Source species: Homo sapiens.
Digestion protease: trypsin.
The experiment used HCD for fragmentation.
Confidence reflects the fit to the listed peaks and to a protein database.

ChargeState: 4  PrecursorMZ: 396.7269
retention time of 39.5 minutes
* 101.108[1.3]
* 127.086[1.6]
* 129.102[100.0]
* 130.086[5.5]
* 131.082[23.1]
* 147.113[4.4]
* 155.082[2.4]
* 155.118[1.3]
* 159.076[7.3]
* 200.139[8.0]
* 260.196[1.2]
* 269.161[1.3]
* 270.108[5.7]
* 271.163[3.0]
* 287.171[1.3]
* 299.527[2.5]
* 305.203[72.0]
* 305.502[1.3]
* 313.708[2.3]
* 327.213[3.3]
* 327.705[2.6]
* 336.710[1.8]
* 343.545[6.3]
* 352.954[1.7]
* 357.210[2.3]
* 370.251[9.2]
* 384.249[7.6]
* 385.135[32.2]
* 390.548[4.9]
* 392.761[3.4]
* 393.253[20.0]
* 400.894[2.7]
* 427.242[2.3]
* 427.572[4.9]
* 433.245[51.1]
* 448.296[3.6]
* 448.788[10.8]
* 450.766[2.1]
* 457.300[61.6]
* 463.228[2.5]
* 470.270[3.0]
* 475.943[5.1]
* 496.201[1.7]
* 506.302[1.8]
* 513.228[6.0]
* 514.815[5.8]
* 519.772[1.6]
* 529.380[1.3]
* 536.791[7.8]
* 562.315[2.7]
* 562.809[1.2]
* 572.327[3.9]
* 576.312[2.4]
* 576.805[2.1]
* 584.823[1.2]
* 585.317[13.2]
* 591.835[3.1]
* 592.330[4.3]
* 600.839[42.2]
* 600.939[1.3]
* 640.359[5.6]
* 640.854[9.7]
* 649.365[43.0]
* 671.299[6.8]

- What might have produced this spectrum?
  SAKPGDDVRERIIK
Probability: 99%

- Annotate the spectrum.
  129.102 y1-18
305.203 y7(3+)
457.300 y7(2+)
433.245 y11(3+)
649.365 y11(2+)
600.839 y10(2+)
385.135 internal-PGDD
131.082 a2
448.788 y7-17(2+)
640.854 y11-17(2+)
200.139 internal-AK
159.076 b2
671.299 b7
343.545 y8(3+)
514.815 y8(2+)
270.108 internal-PGD
640.359 y11-18(2+)
130.086 y1-17
475.943 y12(3+)
147.113 y1
592.330 y10-17(2+)
572.327 y9(2+)
448.296 y7-18(2+)
591.835 y10-18(2+)
400.894 y10(3+)
155.082 internal-PG
357.210 y12(4+)
506.302 y8-17(2+)
127.086 internal-PG-28
269.161 b3-18
101.108 K immonium
529.380 y4
287.171 b3
260.196 y2